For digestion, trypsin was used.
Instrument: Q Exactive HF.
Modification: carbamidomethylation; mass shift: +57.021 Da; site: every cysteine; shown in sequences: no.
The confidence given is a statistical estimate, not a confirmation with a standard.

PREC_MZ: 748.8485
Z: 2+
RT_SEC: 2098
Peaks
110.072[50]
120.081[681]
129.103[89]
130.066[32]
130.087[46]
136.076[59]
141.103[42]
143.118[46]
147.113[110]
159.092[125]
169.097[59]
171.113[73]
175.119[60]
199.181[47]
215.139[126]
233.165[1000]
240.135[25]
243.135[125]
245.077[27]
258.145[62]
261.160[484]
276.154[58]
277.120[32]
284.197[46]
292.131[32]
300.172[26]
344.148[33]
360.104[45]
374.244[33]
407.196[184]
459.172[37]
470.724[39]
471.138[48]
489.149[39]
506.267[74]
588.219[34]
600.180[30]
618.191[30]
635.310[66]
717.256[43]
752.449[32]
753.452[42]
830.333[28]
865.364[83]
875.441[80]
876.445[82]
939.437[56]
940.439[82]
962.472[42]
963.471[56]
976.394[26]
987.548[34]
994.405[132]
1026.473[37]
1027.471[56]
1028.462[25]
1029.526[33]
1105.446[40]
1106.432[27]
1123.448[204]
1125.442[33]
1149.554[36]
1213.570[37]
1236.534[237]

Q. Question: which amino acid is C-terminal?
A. Residue: lysine (K).

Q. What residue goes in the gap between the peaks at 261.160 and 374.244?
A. For a gap of 113.084, the match is leucine or isoleucine (L/I), with residue mass 113.084.

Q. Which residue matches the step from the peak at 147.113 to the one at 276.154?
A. The spacing comes out at 129.041. That corresponds to glutamate (E), residue mass 129.043.

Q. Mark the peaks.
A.
| m/z | ion |
|---|---|
| 120.081 | immonium F |
| 129.103 | y1-H2O |
| 130.087 | y1-NH3 |
| 147.113 | y1 |
| 215.139 | int(IE-CO) |
| 233.165 | a2 |
| 243.135 | int(IE) |
| 245.077 | int(ED) |
| 258.145 | y2-H2O |
| 261.160 | b2 |
| 276.154 | y2 |
| 344.148 | int(DEV) |
| 360.104 | int(EDD) |
| 374.244 | b3 |
| 407.196 | y3 |
| 459.172 | int(DDEV) |
| 489.149 | int(EEDD) |
| 506.267 | y4 |
| 635.310 | y5 |
| 865.364 | y7 |
| 976.394 | y8-H2O |
| 994.405 | y8 |
| 1105.446 | y9-H2O |
| 1123.448 | y9 |
| 1236.534 | y10 |

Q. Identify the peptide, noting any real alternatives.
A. FIIEEDDEVMEK 99%

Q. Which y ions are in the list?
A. y1, y2, y3, y4, y5, y7, y8, y9 and y10.

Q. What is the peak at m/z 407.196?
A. Peak m/z 407.196 -> y3: the last 3 residues (MEK), charge 1+.

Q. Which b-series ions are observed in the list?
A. b2 and b3.

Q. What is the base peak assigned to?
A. It is a2 at m/z 233.165: the first 2 residues (FI), charge 1+, minus CO.